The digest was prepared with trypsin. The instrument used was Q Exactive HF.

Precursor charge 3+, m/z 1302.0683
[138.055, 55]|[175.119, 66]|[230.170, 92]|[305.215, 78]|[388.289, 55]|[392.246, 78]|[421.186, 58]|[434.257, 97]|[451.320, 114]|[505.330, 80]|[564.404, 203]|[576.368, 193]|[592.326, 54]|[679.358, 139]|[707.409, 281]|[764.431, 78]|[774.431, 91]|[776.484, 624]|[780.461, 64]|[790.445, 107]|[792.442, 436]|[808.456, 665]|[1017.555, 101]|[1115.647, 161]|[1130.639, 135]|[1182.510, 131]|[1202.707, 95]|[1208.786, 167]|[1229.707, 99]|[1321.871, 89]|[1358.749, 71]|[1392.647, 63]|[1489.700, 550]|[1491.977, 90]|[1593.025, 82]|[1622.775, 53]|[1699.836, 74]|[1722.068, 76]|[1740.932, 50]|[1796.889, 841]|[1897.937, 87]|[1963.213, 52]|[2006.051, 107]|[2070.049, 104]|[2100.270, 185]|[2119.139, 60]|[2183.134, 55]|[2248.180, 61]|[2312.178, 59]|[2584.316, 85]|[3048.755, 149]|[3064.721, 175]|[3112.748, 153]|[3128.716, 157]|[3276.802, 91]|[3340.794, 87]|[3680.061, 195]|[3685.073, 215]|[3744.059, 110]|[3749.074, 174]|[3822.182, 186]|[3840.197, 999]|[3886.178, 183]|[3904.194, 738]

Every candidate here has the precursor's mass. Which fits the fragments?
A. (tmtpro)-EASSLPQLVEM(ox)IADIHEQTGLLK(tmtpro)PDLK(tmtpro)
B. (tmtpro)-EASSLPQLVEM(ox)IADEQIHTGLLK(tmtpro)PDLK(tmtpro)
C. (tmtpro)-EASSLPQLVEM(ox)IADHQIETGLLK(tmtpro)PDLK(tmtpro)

(tmtpro)-EASSLPQLVEM(ox)IADHQIETGLLK(tmtpro)PDLK(tmtpro), labeled C.

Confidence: confident, 99%
Labelled peaks:
305.22  intact tag
434.26  b1
451.32  y1
564.40  y2
592.33  b3
679.36  b4
774.43  b5-H2O
776.48  y4
792.44  b5
1017.56  b7
1130.64  b8
1208.79  y5
1229.71  b9
1321.87  y6
1358.75  b10
1491.98  y8
1593.03  y9
1722.07  y10
1740.93  b14-CH4SO
1963.21  y12
2006.05  b16-CH4SO
2070.05  b16
2100.27  y13
2119.14  b17-CH4SO
2183.13  b17
2248.18  b18-CH4SO
2312.18  b18
3048.76  y22-CH4SO
3064.72  b23-CH4SO
3112.75  y22
3128.72  b23
3276.80  b25-CH4SO
3340.79  b25
3904.19  precursor